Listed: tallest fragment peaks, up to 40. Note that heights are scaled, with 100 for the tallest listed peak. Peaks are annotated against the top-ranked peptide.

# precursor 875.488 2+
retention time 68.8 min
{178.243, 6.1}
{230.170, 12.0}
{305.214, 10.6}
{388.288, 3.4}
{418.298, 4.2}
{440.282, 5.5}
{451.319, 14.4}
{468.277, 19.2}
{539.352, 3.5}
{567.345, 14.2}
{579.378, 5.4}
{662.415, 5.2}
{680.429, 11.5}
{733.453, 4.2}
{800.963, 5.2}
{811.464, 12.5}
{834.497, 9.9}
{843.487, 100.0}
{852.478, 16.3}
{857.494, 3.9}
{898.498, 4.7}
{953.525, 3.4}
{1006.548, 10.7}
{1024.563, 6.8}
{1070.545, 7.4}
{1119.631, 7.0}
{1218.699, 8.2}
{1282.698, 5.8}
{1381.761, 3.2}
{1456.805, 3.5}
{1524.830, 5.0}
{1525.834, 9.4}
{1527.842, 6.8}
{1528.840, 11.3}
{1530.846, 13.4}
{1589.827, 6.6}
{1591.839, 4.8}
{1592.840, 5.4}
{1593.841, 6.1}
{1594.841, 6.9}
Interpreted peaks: y1 (451.32), y2 (579.38), y5 (898.50), y7 (1070.55), y9 (1282.70), b1 (468.28), b2 (567.35), b3 (680.43), b5 (852.48), b6 (953.53), b7 (1024.56), y4-64 (733.45), y5-64 (834.50), y8-64 (1119.63), y9-64 (1218.70), b3-18 (662.42), b7-18 (1006.55), a1 (440.28), a2 (539.35), prec-64(2+) (843.49), intact tag (305.21)
Matches:
  [TMTpro]-YVLGDTAM[Oxidation]QK[TMTpro] 99%
Mods: a TMTpro tag on the N-terminus, oxidation on M8 and a TMTpro tag on K10; Chemical formula: C65[13C]14H130N14[15N]4O23S; Matched intensity: 68%

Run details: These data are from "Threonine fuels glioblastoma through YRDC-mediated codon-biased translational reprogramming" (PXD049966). organism=Homo sapiens. Conditions of this sample: strain: GSC456; material: glioblastoma stem cells; health: glioblastoma; fraction: 04. The proteins had been digested by trypsin. MS instrument: Orbitrap Fusion Lumos | fragmentation: HCD.